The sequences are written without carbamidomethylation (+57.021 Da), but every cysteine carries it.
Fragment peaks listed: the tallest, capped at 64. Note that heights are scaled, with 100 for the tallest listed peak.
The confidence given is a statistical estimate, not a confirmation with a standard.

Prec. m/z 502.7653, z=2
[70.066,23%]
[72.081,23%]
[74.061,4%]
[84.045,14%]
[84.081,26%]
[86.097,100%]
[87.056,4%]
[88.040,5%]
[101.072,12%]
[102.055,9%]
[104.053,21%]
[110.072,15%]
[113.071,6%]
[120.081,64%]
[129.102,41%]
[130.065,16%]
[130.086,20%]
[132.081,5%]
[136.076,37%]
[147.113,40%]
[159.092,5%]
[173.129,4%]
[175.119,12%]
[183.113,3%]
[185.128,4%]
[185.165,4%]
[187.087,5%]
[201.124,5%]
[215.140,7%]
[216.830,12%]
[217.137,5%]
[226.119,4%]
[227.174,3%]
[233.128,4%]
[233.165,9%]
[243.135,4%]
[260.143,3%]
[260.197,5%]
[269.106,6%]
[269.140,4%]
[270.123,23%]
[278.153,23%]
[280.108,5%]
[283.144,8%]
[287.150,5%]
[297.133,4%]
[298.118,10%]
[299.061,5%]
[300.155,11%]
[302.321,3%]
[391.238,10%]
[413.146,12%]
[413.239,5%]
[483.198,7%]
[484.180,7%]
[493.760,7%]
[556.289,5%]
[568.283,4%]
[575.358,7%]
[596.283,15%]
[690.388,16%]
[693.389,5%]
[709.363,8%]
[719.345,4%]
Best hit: QWDALLMK, probability 99%
Bonds covered: 5 of 7; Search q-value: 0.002; Protein: ESCRT-II complex subunit VPS25 (QR46_3506, A0A132NQV9); Protein positions: 37-44; Precursor neutral mass: 1003.516 Da
Peak labels:
m/z 84.045: imm Q-NH3
m/z 84.081: imm K-NH3
m/z 86.097: imm L/I
m/z 88.040: imm D
m/z 101.072: a1+
m/z 104.053: imm M
m/z 129.102: y1-H2O+
m/z 130.086: y1-NH3+
m/z 147.113: y1+
m/z 159.092: imm W
m/z 185.128: internal AL
m/z 227.174: internal LL
m/z 260.143: y2-H2O+
m/z 278.153: y2+
m/z 287.150: a2+
m/z 297.133: b2-H2O+
m/z 298.118: b2-NH3+
m/z 300.155: internal DAL
m/z 391.238: y3+
m/z 413.146: b3-NH3+
m/z 413.239: internal DALL
m/z 483.198: b4-H2O+
m/z 484.180: b4-NH3+
m/z 493.760: precursor-H2O++
m/z 575.358: y5+
m/z 596.283: b5-H2O+
m/z 690.388: y6+
m/z 709.363: b6-H2O+

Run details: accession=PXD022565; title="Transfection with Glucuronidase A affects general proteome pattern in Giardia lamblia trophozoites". The sample under study is from Giardia duodenalis assemblage B. The study tests how stable transfection with a plasmid expressing a foreign gene (E. coli glucuronidase A, GusA, with a puromycin resistance marker) changes the whole proteome of Giardia lamblia WBC6 trophozoites. Untransfected and GusA-transfected trophozoites were compared by label-free shotgun proteomics with three biological replicates each and three repeat injections. Sample conditions: strain: WBC6; material: trophozoites; genotype: wild type (untransfected); medium: modified TYI-S-33. The enzyme used for digestion was trypsin. The mass spectrometer used was Q Exactive HF, with HCD as the fragmentation method.